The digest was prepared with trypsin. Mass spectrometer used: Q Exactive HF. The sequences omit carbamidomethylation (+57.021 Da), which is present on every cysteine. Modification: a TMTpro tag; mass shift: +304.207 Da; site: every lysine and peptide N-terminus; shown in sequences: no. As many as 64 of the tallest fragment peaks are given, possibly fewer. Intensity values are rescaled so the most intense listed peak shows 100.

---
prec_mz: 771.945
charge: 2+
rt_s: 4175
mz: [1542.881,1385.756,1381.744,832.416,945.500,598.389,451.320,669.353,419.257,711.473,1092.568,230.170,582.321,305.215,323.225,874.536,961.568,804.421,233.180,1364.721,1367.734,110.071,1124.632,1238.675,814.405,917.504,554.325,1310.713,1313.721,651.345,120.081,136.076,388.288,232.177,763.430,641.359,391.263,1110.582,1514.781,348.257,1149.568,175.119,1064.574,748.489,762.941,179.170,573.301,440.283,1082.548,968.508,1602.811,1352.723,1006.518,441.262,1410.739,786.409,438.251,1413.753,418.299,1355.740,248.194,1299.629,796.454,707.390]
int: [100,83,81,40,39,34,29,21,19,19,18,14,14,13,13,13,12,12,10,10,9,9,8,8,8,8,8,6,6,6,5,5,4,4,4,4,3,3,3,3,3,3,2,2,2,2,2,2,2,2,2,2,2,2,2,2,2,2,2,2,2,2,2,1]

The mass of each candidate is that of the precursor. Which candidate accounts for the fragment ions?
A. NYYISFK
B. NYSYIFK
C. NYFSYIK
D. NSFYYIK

B fits best. Compare the matched b and y ions: 8 for A, 12 for B, 6 for C and 4 for D.

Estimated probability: 0.99
Peak annotations:
1542.881	prec
832.416	b4
945.500	b5
598.389	y2
451.320	y1
669.353	b3
419.257	b1
711.473	y3
1092.568	b6
582.321	b2
305.215	whole tag
874.536	y4
961.568	y5
804.421	a4
1124.632	y6
814.405	b4-H2O
917.504	a5
554.325	a2
651.345	b3-H2O
120.081	Imm-F
136.076	Imm-Y
763.430	prec-NH3(2+)
641.359	a3
391.263	a1
1064.574	a6
762.941	prec-H2O(2+)